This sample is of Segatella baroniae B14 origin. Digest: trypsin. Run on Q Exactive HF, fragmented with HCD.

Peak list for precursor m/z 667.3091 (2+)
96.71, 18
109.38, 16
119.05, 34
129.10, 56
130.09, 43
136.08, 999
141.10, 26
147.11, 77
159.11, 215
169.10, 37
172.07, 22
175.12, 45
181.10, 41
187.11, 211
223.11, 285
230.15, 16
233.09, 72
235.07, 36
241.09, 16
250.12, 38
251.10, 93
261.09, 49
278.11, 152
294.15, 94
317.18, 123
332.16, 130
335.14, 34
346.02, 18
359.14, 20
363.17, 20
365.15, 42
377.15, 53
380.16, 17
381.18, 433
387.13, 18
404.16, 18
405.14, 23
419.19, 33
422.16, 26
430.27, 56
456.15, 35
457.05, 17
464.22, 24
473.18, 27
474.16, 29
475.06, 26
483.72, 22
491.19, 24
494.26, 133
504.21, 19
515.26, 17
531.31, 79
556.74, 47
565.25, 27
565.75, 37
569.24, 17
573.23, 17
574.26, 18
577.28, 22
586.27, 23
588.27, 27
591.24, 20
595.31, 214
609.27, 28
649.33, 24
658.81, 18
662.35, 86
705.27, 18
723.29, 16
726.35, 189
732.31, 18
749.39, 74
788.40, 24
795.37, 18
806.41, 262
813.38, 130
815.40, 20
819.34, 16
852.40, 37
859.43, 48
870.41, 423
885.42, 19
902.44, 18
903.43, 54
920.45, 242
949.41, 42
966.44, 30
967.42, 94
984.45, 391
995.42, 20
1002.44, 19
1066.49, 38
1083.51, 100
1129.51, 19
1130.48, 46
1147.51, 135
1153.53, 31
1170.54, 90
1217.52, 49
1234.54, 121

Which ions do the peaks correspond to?
m/z 147.11: y1
m/z 294.15: y2
m/z 381.18: y3
m/z 494.26: y4
m/z 595.31: y5
m/z 726.35: y6
m/z 813.38: y7
m/z 870.41: y8
m/z 984.45: y9
m/z 1147.51: y10
m/z 574.26: y10++
m/z 1234.54: y11
m/z 187.11: b2
m/z 464.22: b4
m/z 129.10: y1-H2O
m/z 130.09: y1-NH3
m/z 230.15: y2-CH4SO
m/z 317.18: y3-CH4SO
m/z 363.17: y3-H2O
m/z 430.27: y4-CH4SO
m/z 531.31: y5-CH4SO
m/z 662.35: y6-CH4SO
m/z 749.39: y7-CH4SO
m/z 795.37: y7-H2O
m/z 806.41: y8-CH4SO
m/z 852.40: y8-H2O
m/z 920.45: y9-CH4SO
m/z 966.44: y9-H2O
m/z 967.42: y9-NH3
m/z 483.72: y9-H2O++
m/z 1083.51: y10-CH4SO
m/z 1129.51: y10-H2O
m/z 1130.48: y10-NH3
m/z 565.25: y10-H2O++
m/z 565.75: y10-NH3++
m/z 1170.54: y11-CH4SO
m/z 1217.52: y11-NH3
m/z 169.10: b2-H2O
m/z 332.16: b3-H2O
m/z 504.21: b5-NH3
m/z 591.24: b6-NH3
m/z 159.11: a2
m/z 172.07: internal NG
m/z 223.11: internal SY-CO
m/z 233.09: internal SY-H2O
m/z 235.07: internal SM[Oxidation]
m/z 250.12: internal YN-CO
m/z 251.10: internal SY
m/z 278.11: internal YN
m/z 335.14: internal YNG
m/z 365.15: internal SYN
m/z 136.08: immonium Y

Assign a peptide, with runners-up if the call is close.
* VSYNGSMTISM[Oxidation]K - very strong

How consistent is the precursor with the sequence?
Calc. m/z 667.3100, error -1.3 ppm.

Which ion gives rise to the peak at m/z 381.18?
The signal at m/z 381.18 corresponds to y3, namely the last 3 residues (SMK), charge 1+.

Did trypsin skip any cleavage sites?
It has none.

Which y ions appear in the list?
y1, y2, y3, y4, y5, y6, y7, y8, y9, y10 and y11.